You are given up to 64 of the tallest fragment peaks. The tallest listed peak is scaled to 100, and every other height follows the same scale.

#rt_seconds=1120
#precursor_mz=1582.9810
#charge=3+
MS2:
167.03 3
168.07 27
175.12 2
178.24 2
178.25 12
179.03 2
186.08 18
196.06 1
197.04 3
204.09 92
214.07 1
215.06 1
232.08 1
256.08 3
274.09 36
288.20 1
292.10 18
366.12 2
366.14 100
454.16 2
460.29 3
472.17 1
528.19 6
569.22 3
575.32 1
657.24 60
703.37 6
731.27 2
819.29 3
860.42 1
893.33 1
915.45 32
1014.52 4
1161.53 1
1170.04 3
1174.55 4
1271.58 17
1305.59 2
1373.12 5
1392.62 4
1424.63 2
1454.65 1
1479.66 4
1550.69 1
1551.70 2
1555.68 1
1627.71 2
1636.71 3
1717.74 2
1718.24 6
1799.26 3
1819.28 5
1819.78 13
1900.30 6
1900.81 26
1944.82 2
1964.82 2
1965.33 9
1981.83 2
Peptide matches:
- GLTFQQN[+2407.8518]ASSMC[+57.0215]VPDQDTAIR - 90%
Modifications: an N-glycan of composition HexNAc5Hex5NeuAc2 on N7 and carbamidomethylation on C12 | Chemical formula: C188H304N36O101S2 | Calculated monoisotopic mass: 4745.9200 Da | Cleavages seen: 12 of 20 | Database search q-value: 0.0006
Annotated peaks: HexHexNAc oxonium 366.14, HexNAc oxonium 204.09, HexHexNAcNeuAc oxonium 657.24, NeuAc-H2O oxonium 274.09, y8 915.45, HexNAc-2H2O oxonium 168.07, HexNAc-H2O oxonium 186.08, NeuAc oxonium 292.10, Y1 2+ 1271.58, y6 703.37, Hex2HexNAc oxonium 528.19, Y2 2+ 1373.12, y13 1479.66, y10 1174.55, y9 1014.52, y12 1392.62, y4 460.29, b15 1636.71, Y0 2+ 1170.04, y11 1305.59, y1 175.12, b13 1424.63, y14 13C 1551.70, y5 575.32, b8 860.42, y14 1550.69, y2 288.20

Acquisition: organism=Homo sapiens. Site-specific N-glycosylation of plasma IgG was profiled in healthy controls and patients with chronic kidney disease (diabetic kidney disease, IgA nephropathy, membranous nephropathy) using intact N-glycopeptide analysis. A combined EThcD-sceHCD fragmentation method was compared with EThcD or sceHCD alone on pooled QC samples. Proteins were cut into peptides with trypsin. The instrument in this experiment was Orbitrap Fusion Lumos; ions were fragmented by HCD.